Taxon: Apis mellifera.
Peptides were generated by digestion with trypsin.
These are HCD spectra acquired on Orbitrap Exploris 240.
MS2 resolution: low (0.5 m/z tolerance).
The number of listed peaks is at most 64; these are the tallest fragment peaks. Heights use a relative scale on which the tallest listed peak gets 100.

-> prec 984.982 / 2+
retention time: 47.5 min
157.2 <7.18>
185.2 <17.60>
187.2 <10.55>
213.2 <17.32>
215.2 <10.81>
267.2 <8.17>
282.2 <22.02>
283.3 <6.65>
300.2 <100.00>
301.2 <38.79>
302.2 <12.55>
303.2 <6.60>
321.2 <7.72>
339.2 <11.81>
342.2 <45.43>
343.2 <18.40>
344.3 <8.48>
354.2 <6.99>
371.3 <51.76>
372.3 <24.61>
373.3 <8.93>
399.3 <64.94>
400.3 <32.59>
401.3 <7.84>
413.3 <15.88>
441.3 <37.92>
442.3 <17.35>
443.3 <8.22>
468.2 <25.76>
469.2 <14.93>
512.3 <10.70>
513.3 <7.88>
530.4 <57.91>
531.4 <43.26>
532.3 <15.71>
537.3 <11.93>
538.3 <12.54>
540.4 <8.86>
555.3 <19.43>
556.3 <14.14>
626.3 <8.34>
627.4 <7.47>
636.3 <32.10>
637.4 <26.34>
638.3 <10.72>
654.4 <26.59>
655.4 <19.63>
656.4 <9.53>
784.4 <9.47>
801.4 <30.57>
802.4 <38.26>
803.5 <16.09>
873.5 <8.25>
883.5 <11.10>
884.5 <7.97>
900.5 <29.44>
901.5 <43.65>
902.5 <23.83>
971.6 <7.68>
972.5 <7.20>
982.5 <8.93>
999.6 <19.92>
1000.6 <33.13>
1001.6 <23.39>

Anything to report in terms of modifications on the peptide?
None to report.

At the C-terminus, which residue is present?
Leucine or isoleucine (L/I).

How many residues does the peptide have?
Peptide length = 18 residues.

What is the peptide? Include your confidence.
NSHESVFVVPDEVPSDVL
Probability: 0.99
Also possible: -

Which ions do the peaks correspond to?
y5 (530.4), y8 (873.5), b3 (339.2), b4 (468.2), b5 (555.3), b6 (654.4), b7 (801.4), b8 (900.5), b9 (999.6), y2-H2O (213.2), y5-H2O (512.3), b2-NH3 (185.2), b3-H2O (321.2), b5-H2O (537.3), b5-NH3 (538.3), b6-H2O (636.3), b7-NH3 (784.4), b8-NH3 (883.5), b9-NH3 (982.5), a6 (626.3), a9 (971.6)

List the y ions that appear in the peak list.
y5 and y8.